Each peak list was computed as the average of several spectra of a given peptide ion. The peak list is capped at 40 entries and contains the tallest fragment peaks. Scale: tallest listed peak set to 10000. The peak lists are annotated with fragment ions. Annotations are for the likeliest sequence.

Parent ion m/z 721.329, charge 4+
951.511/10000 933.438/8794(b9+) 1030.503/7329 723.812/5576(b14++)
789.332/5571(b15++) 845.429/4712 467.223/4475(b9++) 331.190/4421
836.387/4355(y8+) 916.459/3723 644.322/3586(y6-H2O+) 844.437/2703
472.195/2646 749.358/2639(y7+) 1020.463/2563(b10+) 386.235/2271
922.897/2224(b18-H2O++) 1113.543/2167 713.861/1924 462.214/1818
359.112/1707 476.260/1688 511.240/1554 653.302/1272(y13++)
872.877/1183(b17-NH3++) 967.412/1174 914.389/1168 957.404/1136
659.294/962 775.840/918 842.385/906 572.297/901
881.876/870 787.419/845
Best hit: GNVVTMGHHSPAEEMPSTSPSSSDALEK (prob. 90%)
Modifications: none
Calculated monoisotopic mass: 2881.2858 Da

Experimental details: Sample organism: Zea mays. The data were collected using CID fragmentation.